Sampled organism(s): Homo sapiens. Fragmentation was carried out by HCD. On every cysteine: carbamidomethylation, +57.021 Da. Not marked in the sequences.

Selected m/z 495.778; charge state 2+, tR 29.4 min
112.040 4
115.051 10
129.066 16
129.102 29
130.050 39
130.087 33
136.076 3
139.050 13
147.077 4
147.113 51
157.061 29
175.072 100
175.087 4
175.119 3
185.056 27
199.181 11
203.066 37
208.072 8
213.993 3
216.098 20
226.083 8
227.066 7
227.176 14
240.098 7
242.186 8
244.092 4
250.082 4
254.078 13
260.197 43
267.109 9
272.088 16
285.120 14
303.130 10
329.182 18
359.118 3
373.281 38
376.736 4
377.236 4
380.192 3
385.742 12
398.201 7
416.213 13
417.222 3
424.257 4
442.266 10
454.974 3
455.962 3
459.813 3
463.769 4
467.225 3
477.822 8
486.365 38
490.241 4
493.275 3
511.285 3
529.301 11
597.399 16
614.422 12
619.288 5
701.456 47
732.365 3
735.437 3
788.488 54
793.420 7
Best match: N(deam)SSSQIILK
Certainty: 99%
Modified residues: deamidation on N1; Elemental formula: C42H75N11O16; Monoisotopic mass: 989.5393 Da; Observed mass: 989.541 Da
What each peak is: 147.11 y1; 260.20 y2; 373.28 y3; 486.37 y4; 614.42 y5; 701.46 y6; 788.49 y7; 203.07 b2; 129.10 y1-H2O; 130.09 y1-NH3; 242.19 y2-H2O; 597.40 y5-NH3; 385.74 y7-H2O(2+); 185.06 b2-H2O; 272.09 b3-H2O; 359.12 b4-H2O; 175.07 a2; 199.18 internal II-CO; 216.10 internal SQ; 227.18 internal II; 285.12 internal SSQ-H2O; 303.13 internal SSQ; 329.18 internal SQI; 416.21 internal SSQI; 442.27 internal SQII